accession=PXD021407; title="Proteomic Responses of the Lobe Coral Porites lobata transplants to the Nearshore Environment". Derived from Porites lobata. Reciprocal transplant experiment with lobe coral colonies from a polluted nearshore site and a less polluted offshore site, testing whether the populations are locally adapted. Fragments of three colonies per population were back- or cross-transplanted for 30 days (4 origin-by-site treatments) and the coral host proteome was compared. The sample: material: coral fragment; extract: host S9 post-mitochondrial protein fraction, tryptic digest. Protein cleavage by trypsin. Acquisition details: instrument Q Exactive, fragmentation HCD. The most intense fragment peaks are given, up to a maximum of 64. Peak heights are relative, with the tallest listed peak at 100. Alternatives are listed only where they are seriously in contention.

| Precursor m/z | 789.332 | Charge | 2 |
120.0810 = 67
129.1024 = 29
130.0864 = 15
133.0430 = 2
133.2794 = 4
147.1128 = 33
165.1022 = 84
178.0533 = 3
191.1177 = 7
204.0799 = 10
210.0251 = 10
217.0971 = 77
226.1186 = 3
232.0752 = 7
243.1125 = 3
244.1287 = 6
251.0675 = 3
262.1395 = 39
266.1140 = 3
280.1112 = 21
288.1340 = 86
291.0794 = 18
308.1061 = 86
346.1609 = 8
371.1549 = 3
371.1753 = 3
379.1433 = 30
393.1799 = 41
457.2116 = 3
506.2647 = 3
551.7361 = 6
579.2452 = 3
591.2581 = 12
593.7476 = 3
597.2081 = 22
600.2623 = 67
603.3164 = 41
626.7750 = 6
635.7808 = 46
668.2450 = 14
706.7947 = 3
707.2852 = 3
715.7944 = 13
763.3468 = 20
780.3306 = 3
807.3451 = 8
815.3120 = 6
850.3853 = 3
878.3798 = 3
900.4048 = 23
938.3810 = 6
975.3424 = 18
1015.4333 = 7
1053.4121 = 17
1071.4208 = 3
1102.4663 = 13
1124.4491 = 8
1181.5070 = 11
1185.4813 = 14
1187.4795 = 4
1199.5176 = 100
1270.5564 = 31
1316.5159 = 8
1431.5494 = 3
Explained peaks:
147.11	y1+ +K
262.14	y2+ +D
393.18	y3+ +M
506.26	y4+ +I
603.32	y5+ +P
763.35	y6+ +C[+57.0215]
900.40	y7+ +H
1015.43	y8+ +D
1102.47	y9+ +S
551.74	y9++
1199.52	y10+ +P
600.26	y10++
1270.56	y11+ +A
635.78	y11++
715.79	y12++ +C[+57.0215]
308.11	b2+ +FC[+57.0215]
379.14	b3+ +A
815.31	b7+
975.34	b8+ +C[+57.0215]
1185.48	b10+ +PI
1316.52	b11+ +M
1431.55	b12+ +D
129.10	y1-H2O+
130.09	y1-NH3+
244.13	y2-H2O+
1181.51	y10-H2O+
591.26	y10-H2O++
626.78	y11-H2O++
706.79	y12-H2O++
280.11	a2+
780.33	p-H2O++
204.08	C[+57.0215]A-CO internal
232.08	C[+57.0215]A internal
371.15	APSD internal
371.18	C[+57.0215]PI internal
457.21	PIMD internal
597.21	PSDHC[+57.0215] internal
120.08	immonium F
133.04	immonium C(cam)
ID: FC[+57.0215]APSDHC[+57.0215]PIMDK [confident]
Mods: carbamidomethylation on C2 and carbamidomethylation on C8
Monoisotopic mass: 1576.6473 Da
Share of listed intensity explained: 69%
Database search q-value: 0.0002
Organism: Porites lobata
Observed mass: 1576.649 Da
Order taken from the database: none